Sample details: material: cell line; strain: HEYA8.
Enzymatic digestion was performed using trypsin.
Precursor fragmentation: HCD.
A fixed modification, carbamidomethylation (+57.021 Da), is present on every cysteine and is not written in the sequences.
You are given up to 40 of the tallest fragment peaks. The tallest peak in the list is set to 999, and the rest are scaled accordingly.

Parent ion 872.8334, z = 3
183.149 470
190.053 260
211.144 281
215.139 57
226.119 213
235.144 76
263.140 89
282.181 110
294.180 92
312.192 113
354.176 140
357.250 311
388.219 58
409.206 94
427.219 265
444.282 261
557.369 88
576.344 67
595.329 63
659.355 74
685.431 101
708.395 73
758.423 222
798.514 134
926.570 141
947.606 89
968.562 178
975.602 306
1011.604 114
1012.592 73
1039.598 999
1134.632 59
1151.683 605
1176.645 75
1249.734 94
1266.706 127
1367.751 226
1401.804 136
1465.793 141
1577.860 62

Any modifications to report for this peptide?
Yes, this peptide has acetylation on the N-terminus and oxidation on M1.

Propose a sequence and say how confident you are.
1. (+42.01)-M(+15.99)LSLRVPLAPITDPQQLQLSPLK, probability 99%

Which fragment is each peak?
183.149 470 int(PL-CO)
190.053 260 b1
211.144 281 int(PL)
215.139 57 int(IT)
226.119 213 int(PQ)
235.144 76 ?
263.140 89 ?
282.181 110 int(PLA)
294.180 92 int(PIT-H2O)
312.192 113 int(PIT)
354.176 140 int(PQQ)
357.250 311 y3
388.219 58 ?
409.206 94 ?
427.219 265 int(PITD)
444.282 261 y4
557.369 88 y5
576.344 67 y10++
595.329 63 ?
659.355 74 b5
685.431 101 y6
708.395 73 ?
758.423 222 b6
798.514 134 y7
926.570 141 y8
947.606 89 ?
968.562 178 b8
975.602 306 b9-CH4SO
1011.604 114 a9
1012.592 73 ?
1039.598 999 b9
1134.632 59 ?
1151.683 605 y10
1176.645 75 ?
1249.734 94 b11
1266.706 127 y11
1367.751 226 y12
1401.804 136 b13-CH4SO
1465.793 141 ?
1577.860 62 ?

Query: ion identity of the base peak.
m/z 1039.598: b9, the first 9 residues (MLSLRVPLA), charge 1+.

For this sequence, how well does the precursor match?
The calculated m/z comes out at 872.8313, for an error of +2.4 ppm.

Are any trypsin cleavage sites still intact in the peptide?
missed=1; after R5.